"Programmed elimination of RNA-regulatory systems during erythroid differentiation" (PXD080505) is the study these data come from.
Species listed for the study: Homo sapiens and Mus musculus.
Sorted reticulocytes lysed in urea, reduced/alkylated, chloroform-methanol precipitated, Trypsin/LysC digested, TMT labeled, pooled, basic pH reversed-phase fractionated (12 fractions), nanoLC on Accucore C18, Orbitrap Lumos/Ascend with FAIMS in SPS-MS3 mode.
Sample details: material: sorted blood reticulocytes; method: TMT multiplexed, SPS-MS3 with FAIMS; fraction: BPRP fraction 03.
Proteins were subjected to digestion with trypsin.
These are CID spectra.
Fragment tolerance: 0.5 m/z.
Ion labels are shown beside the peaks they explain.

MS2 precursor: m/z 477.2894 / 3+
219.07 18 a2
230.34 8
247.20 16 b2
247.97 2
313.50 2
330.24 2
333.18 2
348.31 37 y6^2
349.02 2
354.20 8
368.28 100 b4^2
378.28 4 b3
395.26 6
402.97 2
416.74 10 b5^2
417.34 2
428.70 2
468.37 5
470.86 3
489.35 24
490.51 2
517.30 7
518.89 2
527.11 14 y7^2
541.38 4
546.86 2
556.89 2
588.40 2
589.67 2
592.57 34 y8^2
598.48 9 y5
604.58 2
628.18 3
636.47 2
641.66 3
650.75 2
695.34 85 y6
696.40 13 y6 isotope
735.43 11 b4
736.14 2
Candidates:
1. FVMK[TMT6plex]PPQVVR (prob. 99%)
PTMs: a TMT 6/10/11-plex tag on K4
Chemical formula: C64[13C]4H113N16[15N]O14S
Calculated monoisotopic mass: 1428.8478 Da
Precursor error: -1.0 ppm
Cleavages seen: 4 of 9
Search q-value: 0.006
Neutral mass: 1428.846 Da